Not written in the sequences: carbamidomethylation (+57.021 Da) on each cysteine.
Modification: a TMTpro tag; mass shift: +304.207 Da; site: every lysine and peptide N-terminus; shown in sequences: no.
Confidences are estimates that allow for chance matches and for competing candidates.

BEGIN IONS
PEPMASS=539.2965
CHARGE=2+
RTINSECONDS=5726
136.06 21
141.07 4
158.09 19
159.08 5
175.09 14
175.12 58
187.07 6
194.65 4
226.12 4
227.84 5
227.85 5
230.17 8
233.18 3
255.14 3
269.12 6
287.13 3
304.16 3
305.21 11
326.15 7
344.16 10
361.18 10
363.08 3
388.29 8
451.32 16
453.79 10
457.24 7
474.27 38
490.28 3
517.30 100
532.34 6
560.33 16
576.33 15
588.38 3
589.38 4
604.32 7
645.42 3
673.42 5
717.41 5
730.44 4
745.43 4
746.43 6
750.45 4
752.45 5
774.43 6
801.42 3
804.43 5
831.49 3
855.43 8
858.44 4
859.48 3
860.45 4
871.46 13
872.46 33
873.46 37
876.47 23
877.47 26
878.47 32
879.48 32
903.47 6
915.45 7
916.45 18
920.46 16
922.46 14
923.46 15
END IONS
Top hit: DPSLGER
Chance of being right: 95%
Alternatives: none found
Modified residues: only the fixed ones
Monoisotopic mass: 1076.5787 Da
Precursor error: -0.2 ppm
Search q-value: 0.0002
From protein: Exophilin-5 (EXPH5, Q8NEV8)
Taxon: Homo sapiens
Precursor neutral mass: 1076.578 Da
Peak annotations:
| m/z | ion |
|---|---|
| 175.12 | y1 |
| 304.16 | y2 |
| 361.18 | y3 |
| 474.27 | y4 |
| 604.32 | b3 |
| 717.41 | b4 |
| 774.43 | b5 |
| 903.47 | b6 |
| 158.09 | y1-NH3 |
| 287.13 | y2-NH3 |
| 344.16 | y3-NH3 |
| 457.24 | y4-NH3 |
| 576.33 | a3 |
| 746.43 | a5 |
| 305.21 | intact tag |

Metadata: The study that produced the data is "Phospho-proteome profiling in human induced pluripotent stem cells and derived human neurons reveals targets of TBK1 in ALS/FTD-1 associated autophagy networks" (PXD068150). Sample organism: Homo sapiens. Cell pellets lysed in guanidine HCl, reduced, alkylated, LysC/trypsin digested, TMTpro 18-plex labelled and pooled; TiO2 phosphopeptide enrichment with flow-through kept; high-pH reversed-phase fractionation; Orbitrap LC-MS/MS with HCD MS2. Conditions of this sample: method: TMTpro 18-plex, Orbitrap HCD MS2. The enzyme used for digestion was trypsin. The technique used to fragment the peptides was HCD.